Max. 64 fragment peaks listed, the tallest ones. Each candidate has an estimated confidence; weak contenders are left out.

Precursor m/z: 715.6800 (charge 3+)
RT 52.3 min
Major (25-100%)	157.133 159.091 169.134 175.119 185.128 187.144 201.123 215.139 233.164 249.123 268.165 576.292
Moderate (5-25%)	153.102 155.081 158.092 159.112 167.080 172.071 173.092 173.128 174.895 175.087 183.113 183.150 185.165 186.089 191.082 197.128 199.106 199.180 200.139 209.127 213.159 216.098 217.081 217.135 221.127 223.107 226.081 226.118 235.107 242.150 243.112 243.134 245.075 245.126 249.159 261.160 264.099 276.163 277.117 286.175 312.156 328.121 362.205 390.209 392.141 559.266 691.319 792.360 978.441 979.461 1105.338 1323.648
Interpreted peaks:
| m/z | ion |
|---|---|
| 175.119 | y1 +R |
| 276.163 | y2 +T |
| 390.209 | y3 +N |
| 576.292 | y4 +W |
| 691.319 | y5 +D |
| 792.360 | y6 +T |
| 978.441 | y7 +W |
| 185.128 | b2 +AI |
| 286.175 | b3 +T |
| 158.092 | y1-NH3 |
| 559.266 | y4-NH3 |
| 268.165 | b3-H2O |
| 157.133 | a2 |
| 187.144 | int. IT-CO |
| 197.128 | int. IT-H2O |
| 215.139 | int. IT |
| 216.098 | int. NT |
| 217.081 | int. DT |
| 233.164 | int. IF-CO |
| 245.075 | int. ED |
| 249.123 | int. FE-CO |
| 261.160 | int. IF |
| 277.117 | int. FE |
| 362.205 | int. TIF |
| 159.091 | imm(W) |
Leading candidate: AITIFEDTIYWTDWNTR
Estimated confidence: 99%
Calculated monoisotopic mass: 2144.0215 Da; Precursor error: -1.5 ppm; Explained intensity: 67%; Cleavages seen: 9 of 16; Protein match: Low-density lipoprotein receptor-related protein 2 (LRP2, P98164); Position in protein: 3412-3428

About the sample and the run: Species: Homo sapiens. Sample details: material: urinary exosomes. Note that fragmentation was by HCD.